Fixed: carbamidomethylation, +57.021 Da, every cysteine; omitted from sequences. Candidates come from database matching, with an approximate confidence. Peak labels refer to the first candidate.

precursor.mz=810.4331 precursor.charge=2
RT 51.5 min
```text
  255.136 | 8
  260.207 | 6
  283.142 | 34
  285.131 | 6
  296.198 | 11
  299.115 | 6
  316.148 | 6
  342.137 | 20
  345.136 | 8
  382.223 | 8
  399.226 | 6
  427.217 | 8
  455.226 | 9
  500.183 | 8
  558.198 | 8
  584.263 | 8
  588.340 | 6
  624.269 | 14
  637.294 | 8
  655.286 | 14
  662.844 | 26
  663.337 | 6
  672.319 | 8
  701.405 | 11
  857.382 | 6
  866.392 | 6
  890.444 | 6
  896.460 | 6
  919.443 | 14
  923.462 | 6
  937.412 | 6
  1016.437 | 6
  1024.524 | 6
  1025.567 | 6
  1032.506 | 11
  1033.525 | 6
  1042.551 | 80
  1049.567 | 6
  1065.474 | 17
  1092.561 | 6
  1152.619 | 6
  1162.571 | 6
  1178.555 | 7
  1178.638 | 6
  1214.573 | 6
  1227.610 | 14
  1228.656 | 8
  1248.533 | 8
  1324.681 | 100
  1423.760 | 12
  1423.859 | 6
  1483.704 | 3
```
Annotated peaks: 588.340 [y5], 701.405 [y6], 1042.551 [y9], 1227.610 [y11], 1324.681 [y12], 662.844 [y12++], 1423.760 [y13], 296.198 [b3], 919.443 [b9], 1024.524 [y9-H2O], 283.142 [PGQ internal], 584.263 [PEDIE internal], 624.269 [PGQPED internal]
Matches:
* VPVPGQPEDIEAQIK	90%
Theoretical neutral mass: 1618.8566 Da
Bonds covered: 6 of 14
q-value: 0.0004

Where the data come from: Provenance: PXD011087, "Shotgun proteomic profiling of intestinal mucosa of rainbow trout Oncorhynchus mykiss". Biological source: Oncorhynchus mykiss. Proteolysis: trypsin. Acquisition was done on TripleTOF 5600.